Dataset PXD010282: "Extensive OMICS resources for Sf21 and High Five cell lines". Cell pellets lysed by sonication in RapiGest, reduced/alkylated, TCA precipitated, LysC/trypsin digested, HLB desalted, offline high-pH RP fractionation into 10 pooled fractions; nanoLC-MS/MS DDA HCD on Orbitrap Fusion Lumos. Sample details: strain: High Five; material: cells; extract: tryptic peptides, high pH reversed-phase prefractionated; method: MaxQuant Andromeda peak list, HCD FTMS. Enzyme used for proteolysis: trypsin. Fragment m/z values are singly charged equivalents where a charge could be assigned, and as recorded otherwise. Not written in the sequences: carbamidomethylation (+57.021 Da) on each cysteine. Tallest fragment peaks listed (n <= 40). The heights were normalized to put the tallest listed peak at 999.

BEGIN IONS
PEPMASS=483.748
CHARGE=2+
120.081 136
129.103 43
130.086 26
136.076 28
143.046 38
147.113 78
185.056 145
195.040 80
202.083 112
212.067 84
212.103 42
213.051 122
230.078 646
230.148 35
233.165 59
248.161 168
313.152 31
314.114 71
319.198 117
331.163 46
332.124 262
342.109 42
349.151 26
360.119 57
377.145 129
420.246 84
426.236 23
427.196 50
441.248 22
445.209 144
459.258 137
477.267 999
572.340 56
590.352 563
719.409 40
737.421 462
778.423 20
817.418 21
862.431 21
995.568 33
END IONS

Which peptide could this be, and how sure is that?
DNFLGTATK
Confidence: high, 99%
Lower-ranked matches: none in contention

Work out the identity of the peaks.
120.081 imm(F) | 129.103 y1-H2O | 130.086 y1-NH3 | 147.113 y1 | 202.083 a2 | 212.067 b2-H2O | 213.051 b2-NH3 | 230.078 b2 | 230.148 y2-H2O | 248.161 y2 | 319.198 y3 | 331.163 GTAT internal | 349.151 a3 | 360.119 b3-NH3 | 377.145 b3 | 420.246 y4 | 426.236 y8^2+ | 459.258 y5-H2O | 477.267 y5 | 572.340 y6-H2O | 590.352 y6 | 719.409 y7-H2O | 737.421 y7